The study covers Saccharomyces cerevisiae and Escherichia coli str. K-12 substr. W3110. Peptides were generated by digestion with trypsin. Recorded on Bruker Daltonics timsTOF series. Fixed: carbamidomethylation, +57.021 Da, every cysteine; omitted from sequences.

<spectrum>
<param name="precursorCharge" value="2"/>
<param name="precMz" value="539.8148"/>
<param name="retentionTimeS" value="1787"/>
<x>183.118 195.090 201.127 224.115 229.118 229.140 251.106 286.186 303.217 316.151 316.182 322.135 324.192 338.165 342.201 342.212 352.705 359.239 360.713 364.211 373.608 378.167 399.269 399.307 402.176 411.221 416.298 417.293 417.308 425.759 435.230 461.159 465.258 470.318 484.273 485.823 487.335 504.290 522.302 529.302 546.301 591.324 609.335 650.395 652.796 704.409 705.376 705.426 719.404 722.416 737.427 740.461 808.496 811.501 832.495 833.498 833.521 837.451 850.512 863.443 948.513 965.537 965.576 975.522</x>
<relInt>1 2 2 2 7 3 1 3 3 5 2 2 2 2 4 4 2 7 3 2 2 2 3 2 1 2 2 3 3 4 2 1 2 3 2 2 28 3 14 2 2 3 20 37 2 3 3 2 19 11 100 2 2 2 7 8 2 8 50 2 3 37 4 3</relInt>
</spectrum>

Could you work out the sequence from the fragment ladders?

Precursor at m/z 539.8148 and 2+, hence neutral mass 1077.615 Da.

y series (read from the C-terminus; start 19.018, water plus a proton):
y2 303.217: +284.199 = possibly K + R
y3 416.298: +113.081 = L/I
y4 487.335: +71.037 = A
y5 650.395: +163.060 = Y
y6 737.427: +87.032 = S
y7 850.512: +113.085 = L/I
y8 965.537: +115.025 = D
Difference between MH+ and the last y ion: 113.09 = L/I

With a proton (1.007) as the starting point, the b ladder from the N-terminus reads:
b2 229.118: +228.111 = possibly D + L/I, or E + V, or M + P
b3 342.201: +113.083 = L/I

The steps fix LDLSYAL(284.199 Da), where a mass stands for residues that they leave open. L = Leu or Ile.

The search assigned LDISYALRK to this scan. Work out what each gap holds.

Gap 284.199 -> RK (284.196)
Peptide mass: 1077.618 Da (calculated).

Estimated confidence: very strong
Ion assignments: 737.427 y(6); 850.512 y(7); 650.395 y(5); 965.537 y(8); 487.335 y(4); 229.118 b(2); 832.495 y(7)-H2O; 316.151 internal DIS; 342.201 b(3); 425.759 y(7)^2+; 504.290 internal YALR; 286.186 y(2)-NH3; 399.269 y(3)-NH3; 948.513 y(8)-NH3; 303.217 y(2); 324.192 b(3)-H2O; 411.221 b(4)-H2O; 416.298 y(3)